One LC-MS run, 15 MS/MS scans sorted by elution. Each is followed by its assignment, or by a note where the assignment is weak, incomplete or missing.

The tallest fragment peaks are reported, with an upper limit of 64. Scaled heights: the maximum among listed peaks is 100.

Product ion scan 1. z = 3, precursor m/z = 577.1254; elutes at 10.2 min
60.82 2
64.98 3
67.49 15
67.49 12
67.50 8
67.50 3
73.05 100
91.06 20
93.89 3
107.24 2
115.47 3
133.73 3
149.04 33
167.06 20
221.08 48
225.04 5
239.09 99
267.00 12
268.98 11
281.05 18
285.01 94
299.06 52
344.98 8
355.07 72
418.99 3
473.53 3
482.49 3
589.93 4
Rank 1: no reliable match

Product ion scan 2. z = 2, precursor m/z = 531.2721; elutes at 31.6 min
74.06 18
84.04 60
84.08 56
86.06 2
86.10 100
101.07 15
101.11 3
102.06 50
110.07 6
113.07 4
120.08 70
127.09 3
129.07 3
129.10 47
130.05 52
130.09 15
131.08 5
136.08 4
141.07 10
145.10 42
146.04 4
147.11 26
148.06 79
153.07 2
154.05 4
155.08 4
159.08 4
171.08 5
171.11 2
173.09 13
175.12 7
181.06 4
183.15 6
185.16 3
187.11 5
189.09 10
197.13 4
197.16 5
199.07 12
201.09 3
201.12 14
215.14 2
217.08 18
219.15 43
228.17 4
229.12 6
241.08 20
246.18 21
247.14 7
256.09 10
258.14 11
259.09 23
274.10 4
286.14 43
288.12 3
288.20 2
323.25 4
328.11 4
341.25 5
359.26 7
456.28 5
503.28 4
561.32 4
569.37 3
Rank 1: KIVDIESEE
Confidence in the match: weak
What each peak is: 84.04 -> immonium E-H2O | 84.08 -> immonium K-NH3 | 86.10 -> immonium L/I | 101.11 -> a1+ | 102.06 -> immonium E | 130.05 -> y1-H2O+ | 148.06 -> y1+ | 259.09 -> y2-H2O+ | 323.25 -> b3-H2O+ | 341.25 -> b3+ | 456.28 -> b4+ | 569.37 -> b5+

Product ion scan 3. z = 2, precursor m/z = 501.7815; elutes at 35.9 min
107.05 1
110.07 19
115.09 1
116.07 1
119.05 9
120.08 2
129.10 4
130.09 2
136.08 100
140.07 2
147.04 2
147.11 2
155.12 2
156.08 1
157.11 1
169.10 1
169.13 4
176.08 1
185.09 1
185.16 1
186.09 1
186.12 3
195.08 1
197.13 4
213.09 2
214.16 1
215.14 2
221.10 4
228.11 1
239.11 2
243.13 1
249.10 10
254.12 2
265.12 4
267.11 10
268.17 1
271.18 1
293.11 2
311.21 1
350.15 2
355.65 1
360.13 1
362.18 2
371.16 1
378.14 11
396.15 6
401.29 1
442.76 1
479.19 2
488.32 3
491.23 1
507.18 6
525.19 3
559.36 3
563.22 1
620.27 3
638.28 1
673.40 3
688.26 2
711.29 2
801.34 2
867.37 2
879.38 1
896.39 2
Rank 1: ETVNASLLR
Confidence in the match: moderate
What each peak is: 157.11 -> y1-H2O+ | 213.09 -> b2-H2O+ | 271.18 -> y2-NH3+ | 401.29 -> y3+ | 488.32 -> y4+ | 559.36 -> y5+ | 673.40 -> y6+

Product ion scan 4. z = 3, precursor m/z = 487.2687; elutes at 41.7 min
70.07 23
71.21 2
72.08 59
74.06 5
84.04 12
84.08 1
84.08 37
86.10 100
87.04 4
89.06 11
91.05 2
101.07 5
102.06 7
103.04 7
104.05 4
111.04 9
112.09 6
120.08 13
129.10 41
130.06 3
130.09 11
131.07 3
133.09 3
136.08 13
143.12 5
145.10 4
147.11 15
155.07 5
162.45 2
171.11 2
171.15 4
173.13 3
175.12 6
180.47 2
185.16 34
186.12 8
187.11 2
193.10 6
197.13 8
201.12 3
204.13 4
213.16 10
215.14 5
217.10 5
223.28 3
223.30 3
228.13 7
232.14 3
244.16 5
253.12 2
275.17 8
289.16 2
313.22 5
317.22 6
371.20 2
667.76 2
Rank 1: no peptide assigned

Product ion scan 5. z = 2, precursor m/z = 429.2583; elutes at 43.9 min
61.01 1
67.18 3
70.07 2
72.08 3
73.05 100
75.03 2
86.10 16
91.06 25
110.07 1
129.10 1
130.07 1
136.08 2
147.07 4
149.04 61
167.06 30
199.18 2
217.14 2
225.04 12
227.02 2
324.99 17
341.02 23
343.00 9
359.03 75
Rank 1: no peptide assigned

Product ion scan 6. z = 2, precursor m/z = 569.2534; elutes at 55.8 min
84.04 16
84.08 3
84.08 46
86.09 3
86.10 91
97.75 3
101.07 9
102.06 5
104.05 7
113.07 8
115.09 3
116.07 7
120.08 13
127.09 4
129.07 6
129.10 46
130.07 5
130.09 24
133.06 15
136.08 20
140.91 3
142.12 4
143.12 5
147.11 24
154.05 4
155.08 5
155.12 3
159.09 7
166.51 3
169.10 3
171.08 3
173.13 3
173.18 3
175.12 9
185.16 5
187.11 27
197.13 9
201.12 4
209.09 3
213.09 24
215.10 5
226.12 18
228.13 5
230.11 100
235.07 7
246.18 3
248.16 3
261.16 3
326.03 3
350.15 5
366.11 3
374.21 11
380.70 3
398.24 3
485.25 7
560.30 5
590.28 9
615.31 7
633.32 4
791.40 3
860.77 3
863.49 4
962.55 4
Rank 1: TQSHEFM[Oxidation]NK
Confidence in the match: very weak
What each peak is: 84.04 -> immonium E-H2O | 84.08 -> immonium K-NH3 | 101.07 -> immonium Q | 102.06 -> immonium E | 104.05 -> immonium M | 120.08 -> immonium F | 129.10 -> y1-H2O+ | 130.09 -> y1-NH3+ | 147.11 -> y1+ | 213.09 -> b2-NH3+ | 230.11 -> b2+ | 261.16 -> y2+

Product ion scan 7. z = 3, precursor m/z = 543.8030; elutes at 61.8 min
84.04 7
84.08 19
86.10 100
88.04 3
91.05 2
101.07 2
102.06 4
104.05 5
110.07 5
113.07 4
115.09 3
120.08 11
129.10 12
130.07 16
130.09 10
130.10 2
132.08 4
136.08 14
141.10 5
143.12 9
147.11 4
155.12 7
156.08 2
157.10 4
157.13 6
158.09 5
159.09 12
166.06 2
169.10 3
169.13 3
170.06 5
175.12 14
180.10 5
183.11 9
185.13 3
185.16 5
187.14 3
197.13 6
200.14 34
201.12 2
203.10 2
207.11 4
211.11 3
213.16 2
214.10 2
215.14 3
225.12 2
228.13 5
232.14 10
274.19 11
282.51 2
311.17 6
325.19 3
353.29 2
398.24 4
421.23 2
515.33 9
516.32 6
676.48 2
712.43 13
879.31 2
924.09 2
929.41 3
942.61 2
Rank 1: unassigned

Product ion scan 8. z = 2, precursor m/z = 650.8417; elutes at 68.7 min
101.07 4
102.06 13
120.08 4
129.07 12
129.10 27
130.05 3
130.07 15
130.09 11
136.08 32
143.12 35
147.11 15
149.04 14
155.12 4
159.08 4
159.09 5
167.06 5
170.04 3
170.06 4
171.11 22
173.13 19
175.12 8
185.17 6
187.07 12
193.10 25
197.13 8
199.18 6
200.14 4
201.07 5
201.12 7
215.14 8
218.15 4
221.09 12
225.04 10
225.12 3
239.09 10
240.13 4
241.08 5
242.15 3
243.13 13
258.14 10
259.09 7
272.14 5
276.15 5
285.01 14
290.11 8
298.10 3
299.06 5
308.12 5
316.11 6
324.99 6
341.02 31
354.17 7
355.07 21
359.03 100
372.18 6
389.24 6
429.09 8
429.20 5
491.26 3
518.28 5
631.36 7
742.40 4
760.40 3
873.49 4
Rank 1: no confident match

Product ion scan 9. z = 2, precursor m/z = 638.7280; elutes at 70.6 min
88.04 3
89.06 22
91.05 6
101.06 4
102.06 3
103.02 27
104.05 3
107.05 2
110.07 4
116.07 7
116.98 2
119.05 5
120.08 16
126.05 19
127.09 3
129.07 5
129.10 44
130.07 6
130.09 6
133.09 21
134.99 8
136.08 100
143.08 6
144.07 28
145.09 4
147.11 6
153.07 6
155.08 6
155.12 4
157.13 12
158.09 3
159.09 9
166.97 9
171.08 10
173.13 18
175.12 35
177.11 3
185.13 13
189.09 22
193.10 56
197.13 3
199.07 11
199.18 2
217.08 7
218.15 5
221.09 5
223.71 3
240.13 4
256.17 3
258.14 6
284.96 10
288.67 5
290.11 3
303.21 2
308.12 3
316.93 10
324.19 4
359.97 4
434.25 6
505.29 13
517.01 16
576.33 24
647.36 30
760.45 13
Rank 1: unassigned

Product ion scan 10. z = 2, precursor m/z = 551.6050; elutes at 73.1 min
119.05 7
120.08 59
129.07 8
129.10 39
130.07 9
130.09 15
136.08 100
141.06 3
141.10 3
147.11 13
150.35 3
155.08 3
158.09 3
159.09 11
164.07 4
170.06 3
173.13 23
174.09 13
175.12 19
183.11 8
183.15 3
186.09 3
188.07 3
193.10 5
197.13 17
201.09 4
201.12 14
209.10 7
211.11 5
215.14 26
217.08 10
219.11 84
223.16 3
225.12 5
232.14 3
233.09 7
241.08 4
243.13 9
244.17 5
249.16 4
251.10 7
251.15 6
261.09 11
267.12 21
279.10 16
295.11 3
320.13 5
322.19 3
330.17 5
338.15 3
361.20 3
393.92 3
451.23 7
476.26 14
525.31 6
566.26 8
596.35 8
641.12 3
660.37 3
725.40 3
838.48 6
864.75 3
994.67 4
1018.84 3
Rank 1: not identified

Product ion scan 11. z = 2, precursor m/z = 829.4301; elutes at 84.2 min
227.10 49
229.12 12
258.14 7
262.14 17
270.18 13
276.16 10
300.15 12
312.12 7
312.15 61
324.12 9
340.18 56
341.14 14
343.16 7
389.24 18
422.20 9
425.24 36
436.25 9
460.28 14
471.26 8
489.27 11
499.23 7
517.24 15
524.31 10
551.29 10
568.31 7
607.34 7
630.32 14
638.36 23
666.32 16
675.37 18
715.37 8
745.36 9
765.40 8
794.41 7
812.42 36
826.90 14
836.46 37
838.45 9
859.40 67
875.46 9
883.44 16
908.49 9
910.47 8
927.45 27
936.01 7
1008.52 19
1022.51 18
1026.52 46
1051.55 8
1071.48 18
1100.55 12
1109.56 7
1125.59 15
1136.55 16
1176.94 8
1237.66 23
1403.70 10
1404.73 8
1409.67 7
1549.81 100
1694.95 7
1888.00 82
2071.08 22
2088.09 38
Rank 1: unknown

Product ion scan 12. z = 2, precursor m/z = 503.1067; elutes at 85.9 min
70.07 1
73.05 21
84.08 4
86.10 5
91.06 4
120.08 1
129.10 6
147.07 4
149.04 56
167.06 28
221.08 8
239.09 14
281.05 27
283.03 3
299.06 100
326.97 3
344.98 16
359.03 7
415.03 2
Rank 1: no peptide assigned

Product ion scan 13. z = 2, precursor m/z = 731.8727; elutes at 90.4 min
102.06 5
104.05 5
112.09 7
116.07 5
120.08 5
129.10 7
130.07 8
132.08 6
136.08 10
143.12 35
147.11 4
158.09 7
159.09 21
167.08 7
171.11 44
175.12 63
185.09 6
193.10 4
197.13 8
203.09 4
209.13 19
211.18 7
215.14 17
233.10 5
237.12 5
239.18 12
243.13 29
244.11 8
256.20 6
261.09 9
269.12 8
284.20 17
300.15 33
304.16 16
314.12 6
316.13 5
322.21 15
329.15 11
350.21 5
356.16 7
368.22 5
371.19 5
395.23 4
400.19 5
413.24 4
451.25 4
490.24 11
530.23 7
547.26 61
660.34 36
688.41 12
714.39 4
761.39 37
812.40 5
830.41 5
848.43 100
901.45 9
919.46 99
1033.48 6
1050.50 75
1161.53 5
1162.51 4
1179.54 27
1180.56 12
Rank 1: LGIEMASTLGWER
Confidence in the match: very strong
Modified residues: none; Protein: Transketolase (tkt, A0A0B6ALW7); Position in protein: 612-624; Protein's organism: Priestia megaterium
What each peak is: 102.06 -> immonium E | 104.05 -> immonium M | 112.09 -> immonium R-NH3 | 143.12 -> a2+ | 158.09 -> y1-NH3+ | 159.09 -> immonium W | 171.11 -> b2+ | 175.12 -> y1+ | 197.13 -> int TL-H2O | 203.09 -> int MA | 215.14 -> int TL | 233.10 -> int EM-CO | 243.13 -> int IE | 244.11 -> int GW | 256.20 -> a3+ | 261.09 -> int EM | 284.20 -> b3+ | 300.15 -> int GIE | 304.16 -> y2+ | 316.13 -> int WE | 395.23 -> b4-H2O+ | 413.24 -> b4+ | 490.24 -> y3+ | 530.23 -> y4-NH3+ | 547.26 -> y4+ | 660.34 -> y5+ | 761.39 -> y6+ | 830.41 -> y7-H2O+ | 848.43 -> y7+ | 901.45 -> y8-H2O+ | 919.46 -> y8+ | 1033.48 -> y9-NH3+ | 1050.50 -> y9+ | 1161.53 -> y10-H2O+ | 1162.51 -> y10-NH3+ | 1179.54 -> y10+

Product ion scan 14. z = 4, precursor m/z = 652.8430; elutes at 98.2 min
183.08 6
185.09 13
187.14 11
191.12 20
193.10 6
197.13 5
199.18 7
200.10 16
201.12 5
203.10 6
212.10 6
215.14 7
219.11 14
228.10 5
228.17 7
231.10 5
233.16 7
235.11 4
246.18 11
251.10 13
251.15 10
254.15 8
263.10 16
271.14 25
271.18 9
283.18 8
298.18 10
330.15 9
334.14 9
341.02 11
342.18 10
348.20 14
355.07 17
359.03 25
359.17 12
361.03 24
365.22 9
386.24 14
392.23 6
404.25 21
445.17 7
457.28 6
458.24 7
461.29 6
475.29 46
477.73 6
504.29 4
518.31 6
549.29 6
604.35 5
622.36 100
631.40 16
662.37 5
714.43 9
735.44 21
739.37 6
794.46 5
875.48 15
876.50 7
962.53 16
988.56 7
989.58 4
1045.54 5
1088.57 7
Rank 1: not identified

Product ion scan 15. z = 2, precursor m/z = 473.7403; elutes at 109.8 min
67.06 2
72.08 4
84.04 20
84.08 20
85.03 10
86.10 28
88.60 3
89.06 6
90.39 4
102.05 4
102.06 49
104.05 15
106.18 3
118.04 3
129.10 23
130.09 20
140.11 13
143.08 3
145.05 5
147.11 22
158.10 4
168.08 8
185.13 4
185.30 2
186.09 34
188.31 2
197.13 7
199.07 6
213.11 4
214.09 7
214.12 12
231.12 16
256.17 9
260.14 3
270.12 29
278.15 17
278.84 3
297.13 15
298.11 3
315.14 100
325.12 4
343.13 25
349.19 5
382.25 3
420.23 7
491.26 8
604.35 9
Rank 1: not identified

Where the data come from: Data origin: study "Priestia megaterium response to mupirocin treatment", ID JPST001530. In terms of species, the sample is from Priestia megaterium NBRC 15308 = ATCC 14581. Recorded for this sample: strain: NBRC 15308 (ATCC 14581). The protein sample was treated with trypsin for digestion. Note that the instrument was Q Exactive.